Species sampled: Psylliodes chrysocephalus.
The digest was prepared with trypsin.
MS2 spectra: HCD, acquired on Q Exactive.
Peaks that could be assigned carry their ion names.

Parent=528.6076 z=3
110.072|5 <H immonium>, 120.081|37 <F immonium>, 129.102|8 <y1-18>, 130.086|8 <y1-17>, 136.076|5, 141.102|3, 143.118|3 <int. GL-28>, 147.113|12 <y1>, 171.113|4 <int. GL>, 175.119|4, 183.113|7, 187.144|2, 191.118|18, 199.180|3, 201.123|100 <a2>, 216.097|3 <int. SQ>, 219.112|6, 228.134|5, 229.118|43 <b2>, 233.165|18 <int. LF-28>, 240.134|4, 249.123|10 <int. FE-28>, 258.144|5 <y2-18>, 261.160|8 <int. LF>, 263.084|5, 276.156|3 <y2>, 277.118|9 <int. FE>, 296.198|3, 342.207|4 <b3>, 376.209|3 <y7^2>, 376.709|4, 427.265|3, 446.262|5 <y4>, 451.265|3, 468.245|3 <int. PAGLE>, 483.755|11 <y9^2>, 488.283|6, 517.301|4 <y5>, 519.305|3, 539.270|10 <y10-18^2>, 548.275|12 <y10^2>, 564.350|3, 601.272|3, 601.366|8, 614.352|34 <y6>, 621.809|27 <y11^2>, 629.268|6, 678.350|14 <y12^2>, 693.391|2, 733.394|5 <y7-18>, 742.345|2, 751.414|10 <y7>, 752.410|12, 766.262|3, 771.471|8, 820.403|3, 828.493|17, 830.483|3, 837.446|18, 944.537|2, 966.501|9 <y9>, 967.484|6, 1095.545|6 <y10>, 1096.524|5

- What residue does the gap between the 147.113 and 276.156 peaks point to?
  The two peaks differ by 129.043; this matches glutamate (E), residue mass 129.043.

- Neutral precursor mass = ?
  1582.801 Da, the result of (m/z minus 1.00728) times 3.

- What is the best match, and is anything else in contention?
  DLLFESQHPAGLEK (secure, 99%)
Likely also present: AFGSEILYR, charge 2, m/z 528.28; its peaks: y1 175.119, b2 219.112, y3 451.265, y4 564.350, y5 693.391, y7 837.446